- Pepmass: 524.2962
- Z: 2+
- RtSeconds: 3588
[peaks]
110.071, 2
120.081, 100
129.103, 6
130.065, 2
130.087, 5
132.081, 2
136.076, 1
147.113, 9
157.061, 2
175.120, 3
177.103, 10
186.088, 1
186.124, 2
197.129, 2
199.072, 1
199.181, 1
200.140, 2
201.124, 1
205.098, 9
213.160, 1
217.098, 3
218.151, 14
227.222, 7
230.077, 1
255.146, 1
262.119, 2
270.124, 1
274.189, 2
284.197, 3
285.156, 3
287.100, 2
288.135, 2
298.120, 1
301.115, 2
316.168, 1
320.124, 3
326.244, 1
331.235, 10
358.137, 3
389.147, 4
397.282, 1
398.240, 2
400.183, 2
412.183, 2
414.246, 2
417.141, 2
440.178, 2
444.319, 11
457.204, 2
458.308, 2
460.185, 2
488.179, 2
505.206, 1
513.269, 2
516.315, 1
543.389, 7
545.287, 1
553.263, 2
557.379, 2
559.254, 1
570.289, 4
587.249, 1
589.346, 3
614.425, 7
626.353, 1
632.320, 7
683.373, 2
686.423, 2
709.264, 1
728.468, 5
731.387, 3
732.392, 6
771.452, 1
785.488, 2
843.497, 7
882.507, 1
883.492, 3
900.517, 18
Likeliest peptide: FGDNAVLLAK (99%)
Modifications: none
Theoretical neutral mass: 1046.5760 Da
Matched intensity: 73%
Bond coverage: 9 of 9
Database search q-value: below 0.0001
Protein: Uncharacterized protein isoform X1 (LOC101886796, A0AB32TIE2)
Residues whose order the peaks leave open: none
Identified fragments: 120.08 [Imm-F], 129.10 [y1-H2O], 130.09 [y1-NH3], 147.11 [y1], 177.10 [a2], 186.09 [NA internal], 200.14 [y2-H2O], 201.12 [y2-NH3], 205.10 [b2], 213.16 [VL internal], 218.15 [y2], 230.08 [DN internal], 284.20 [AVL internal], 285.16 [NAV internal], 287.10 [GDN internal], 301.12 [DNA internal], 320.12 [b3], 326.24 [VLL internal], 331.24 [y3], 358.14 [GDNA internal], 397.28 [AVLL internal], 398.24 [NAVL internal], 400.18 [DNAV internal], 417.14 [b4-NH3], 444.32 [y4], 488.18 [b5-NH3], 505.21 [b5], 543.39 [y5], 587.25 [b6-NH3], 614.43 [y6], 728.47 [y7], 843.50 [y8], 882.51 [y9-H2O], 883.49 [y9-NH3], 900.52 [y9]

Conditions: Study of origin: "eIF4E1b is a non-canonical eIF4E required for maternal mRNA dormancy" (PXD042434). The sample is from Danio rerio. Enzymatic digestion was performed using trypsin. Fragmentation method: HCD.